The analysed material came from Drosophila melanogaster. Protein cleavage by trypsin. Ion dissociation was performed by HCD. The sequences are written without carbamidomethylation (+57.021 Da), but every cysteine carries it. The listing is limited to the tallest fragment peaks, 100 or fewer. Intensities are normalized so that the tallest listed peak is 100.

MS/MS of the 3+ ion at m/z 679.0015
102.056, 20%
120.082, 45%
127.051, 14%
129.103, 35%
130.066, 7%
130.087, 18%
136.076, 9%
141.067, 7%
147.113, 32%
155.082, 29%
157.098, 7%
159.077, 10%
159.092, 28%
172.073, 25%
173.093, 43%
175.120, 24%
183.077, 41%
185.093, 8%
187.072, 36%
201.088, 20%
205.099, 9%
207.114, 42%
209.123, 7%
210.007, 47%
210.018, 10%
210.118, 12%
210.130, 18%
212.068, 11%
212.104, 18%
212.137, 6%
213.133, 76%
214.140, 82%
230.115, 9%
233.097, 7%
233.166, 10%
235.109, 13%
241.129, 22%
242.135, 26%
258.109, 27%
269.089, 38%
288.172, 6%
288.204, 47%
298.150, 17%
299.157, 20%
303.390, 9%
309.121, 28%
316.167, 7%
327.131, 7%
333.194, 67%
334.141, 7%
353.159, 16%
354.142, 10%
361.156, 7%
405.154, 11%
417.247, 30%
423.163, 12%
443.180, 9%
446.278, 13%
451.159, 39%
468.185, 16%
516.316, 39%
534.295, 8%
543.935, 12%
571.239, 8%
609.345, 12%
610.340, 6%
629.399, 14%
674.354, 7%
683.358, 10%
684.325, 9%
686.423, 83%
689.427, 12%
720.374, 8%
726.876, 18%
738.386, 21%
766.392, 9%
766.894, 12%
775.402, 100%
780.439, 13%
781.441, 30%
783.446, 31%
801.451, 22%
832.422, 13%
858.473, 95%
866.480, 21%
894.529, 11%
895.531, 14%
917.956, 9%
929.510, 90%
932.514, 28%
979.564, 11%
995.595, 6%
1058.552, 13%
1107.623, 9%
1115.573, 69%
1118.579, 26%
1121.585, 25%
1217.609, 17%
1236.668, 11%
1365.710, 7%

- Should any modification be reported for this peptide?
  Negative.

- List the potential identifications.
  EAGNNPSEEQLKEYIWK
Confidence: 99%

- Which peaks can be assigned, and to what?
  102.056: a1
129.103: y1-H2O
130.087: y1-NH3
136.076: immonium Y
147.113: y1
159.092: immonium W
173.093: a2
183.077: b2-H2O
201.088: b2
230.115: a3
258.109: b3
316.167: y2-NH3
333.194: y2
354.142: b4-H2O
443.180: internal PSEE
446.278: y3
468.185: b5-H2O
534.295: internal LKEY
571.239: internal PSEEQ
609.345: y4
674.354: y10-H2O++
683.358: y10++
684.325: internal PSEEQL
720.374: y5-H2O
726.876: y11++
738.386: y5
766.392: y12-H2O++
766.894: y12-NH3++
775.402: y12++
832.422: y13++
866.480: y6
917.956: y15++
979.564: y7
1107.623: y8
1236.668: y9
1365.710: y10

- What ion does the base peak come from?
  The signal at m/z 775.402 is annotated y12++: the last 12 residues (PSEEQLKEYIWK), charge 2+.

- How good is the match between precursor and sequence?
  Theoretical m/z 678.9971; mass error +6.5 ppm.